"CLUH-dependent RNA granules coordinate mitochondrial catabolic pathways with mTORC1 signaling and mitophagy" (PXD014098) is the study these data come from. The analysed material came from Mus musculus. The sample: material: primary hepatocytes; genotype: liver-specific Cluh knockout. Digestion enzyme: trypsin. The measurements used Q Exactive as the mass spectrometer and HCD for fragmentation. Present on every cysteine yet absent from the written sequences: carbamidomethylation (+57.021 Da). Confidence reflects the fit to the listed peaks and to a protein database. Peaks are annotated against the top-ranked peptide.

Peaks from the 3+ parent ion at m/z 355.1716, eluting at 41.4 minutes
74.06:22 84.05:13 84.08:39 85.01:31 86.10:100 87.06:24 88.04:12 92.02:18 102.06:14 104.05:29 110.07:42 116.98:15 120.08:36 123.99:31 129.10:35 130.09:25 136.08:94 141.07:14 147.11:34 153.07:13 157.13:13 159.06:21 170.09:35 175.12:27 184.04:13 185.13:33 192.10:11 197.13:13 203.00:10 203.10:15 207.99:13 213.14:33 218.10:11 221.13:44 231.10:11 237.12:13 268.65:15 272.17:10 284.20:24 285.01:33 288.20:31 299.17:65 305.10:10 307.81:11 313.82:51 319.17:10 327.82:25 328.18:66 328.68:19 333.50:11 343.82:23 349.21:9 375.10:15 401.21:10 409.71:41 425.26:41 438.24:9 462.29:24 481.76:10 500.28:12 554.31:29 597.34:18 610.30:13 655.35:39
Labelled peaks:
- 74.06: T immonium
- 84.05: E-H2O immonium
- 86.10: L/I immonium
- 87.06: a1
- 102.06: E immonium
- 104.05: M immonium
- 110.07: H immonium
- 136.08: Y immonium
- 175.12: y1
- 213.14: y3++
- 218.10: a2
- 268.65: y4-H2O++
- 288.20: y2
- 319.17: y5-H2O++
- 328.18: y5++
- 409.71: y6++
- 425.26: y3
- 554.31: y4
- 655.35: y5
Rank 1: NMYTEHLR
Assignment confidence: firm
Calculated monoisotopic mass: 1062.4917 Da | Explained intensity: 42% | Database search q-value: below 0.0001 | Protein's organism: Mus musculus | Order not fixed by the main ion series: N1-M2